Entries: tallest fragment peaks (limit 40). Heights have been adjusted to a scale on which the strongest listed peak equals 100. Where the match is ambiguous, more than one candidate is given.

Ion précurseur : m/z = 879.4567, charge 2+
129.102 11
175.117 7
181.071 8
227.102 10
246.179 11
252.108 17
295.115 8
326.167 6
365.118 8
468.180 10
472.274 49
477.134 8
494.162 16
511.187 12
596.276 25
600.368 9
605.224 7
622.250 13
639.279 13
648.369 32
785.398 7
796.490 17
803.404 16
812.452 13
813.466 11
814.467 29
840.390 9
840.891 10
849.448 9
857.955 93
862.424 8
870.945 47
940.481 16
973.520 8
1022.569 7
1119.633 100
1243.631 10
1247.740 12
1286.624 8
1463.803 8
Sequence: (+43.01)-HNSEKPPEPVKPEVK
Estimated confidence: 99%
Modified residues: carbamylation on the N-terminus
Elemental formula: C77H124N22O25
Monoisotopic mass: 1756.9108 Da
Explained intensity: 55%
Cleavages seen: 9 of 14
Taxon: Homo sapiens
Observed mass: 1756.899 Da
Annotated peaks: 1119.633 -> y10, 472.274 -> y4, 870.945 -> precursor-NH3(2+), 648.369 -> int(PPEPVK), 796.490 -> y7, 494.162 -> b4-NH3, 639.279 -> b5, 622.250 -> b5-NH3, 1247.740 -> y11, 511.187 -> b4, 129.102 -> y1-H2O, 246.179 -> y2, 227.102 -> int(PE), 600.368 -> y5, 1463.803 -> y13, 181.071 -> b1, 295.115 -> b2, 365.118 -> b3-NH3, 1022.569 -> y9, 326.167 -> int(EPV)

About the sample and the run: The sample was obtained from Homo sapiens. Sample details: run type: fraction series; strain: HEK293; material: cells; dose: 1 mg peptide; fraction: 03. The enzyme used for digestion was trypsin. Acquired with HCD fragmentation.